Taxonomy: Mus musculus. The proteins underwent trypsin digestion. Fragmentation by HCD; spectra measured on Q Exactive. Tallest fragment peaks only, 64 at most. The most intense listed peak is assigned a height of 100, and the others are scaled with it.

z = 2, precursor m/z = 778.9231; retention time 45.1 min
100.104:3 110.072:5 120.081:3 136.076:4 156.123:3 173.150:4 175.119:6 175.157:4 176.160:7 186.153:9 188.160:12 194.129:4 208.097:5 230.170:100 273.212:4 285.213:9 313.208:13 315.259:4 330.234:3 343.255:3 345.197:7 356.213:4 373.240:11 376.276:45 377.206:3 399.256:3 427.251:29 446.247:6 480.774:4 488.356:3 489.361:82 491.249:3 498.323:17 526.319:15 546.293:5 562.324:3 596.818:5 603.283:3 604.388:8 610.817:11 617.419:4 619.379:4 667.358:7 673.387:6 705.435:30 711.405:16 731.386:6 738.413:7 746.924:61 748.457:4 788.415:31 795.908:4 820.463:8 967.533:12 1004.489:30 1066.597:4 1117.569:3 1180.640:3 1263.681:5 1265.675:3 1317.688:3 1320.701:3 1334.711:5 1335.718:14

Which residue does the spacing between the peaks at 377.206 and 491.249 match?
A gap of 114.043 fits asparagine (N), residue mass 114.043.

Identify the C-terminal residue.
That is lysine (K).

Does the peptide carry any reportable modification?
Yes; a TMT 6/10/11-plex tag on the N-terminus, oxidation on M1 and a TMT 6/10/11-plex tag on K9.

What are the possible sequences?
[+229.1629]-M[+15.9949]NVFDTDLK[+229.1629]
Reliability: 0.99
Competing matches: n/a

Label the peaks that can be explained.
376.276	y1 +K[+229.1629]
489.361	y2 +L
604.388	y3 +D
705.435	y4 +T
820.463	y5 +D
967.533	y6 +F
1066.597	y7 +V
1180.640	y8 +N
377.206	b1 +[+229.1629]-M[+15.9949]
491.249	b2 +N
427.251	b2-64
526.319	b3-64
673.387	b4-64
788.415	b5-64
1004.489	b7-64
1117.569	b8-64
562.324	a3
746.924	prec-64^2
120.081	imm. F
230.170	cleaved tag